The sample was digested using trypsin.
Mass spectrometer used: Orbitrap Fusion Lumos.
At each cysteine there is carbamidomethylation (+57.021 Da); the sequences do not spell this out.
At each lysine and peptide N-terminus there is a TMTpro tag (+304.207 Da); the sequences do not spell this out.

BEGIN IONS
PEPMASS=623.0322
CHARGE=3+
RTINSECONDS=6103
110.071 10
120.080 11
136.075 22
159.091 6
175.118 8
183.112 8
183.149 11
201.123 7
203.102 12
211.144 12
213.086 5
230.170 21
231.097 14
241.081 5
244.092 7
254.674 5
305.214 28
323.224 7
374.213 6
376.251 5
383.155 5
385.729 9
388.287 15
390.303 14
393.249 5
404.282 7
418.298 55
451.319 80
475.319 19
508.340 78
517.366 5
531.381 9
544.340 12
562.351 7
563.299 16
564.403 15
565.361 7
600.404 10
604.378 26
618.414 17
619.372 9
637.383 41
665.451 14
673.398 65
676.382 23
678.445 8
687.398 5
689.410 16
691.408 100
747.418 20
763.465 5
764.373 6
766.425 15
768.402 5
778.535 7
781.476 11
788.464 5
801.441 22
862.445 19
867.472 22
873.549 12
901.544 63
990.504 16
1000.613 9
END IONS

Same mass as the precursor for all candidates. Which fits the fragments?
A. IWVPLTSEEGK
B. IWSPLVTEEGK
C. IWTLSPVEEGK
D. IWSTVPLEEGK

Candidate B. Match counts for b and y ions: 7 for A, 12 for B, 7 for C and 8 for D.

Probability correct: 0.99
Peaks accounted for:
imm(W) 159.091
int(VT-H2O) 183.112
int(PL-CO) 183.149
int(VT) 201.123
int(TE-CO) 203.102
int(PL) 211.144
int(TE-H2O) 213.086
int(TE) 231.097
y2 2+ 254.674
intact tag 305.214
a1 390.303
b1 418.298
y1 451.319
y2 508.340
b2 604.378
y3-H2O 619.372
y3 637.383
b3-H2O 673.398
b3 691.408
y4 766.425
b4 788.464
y5 867.472
a5 873.549
b5 901.544
b6 1000.613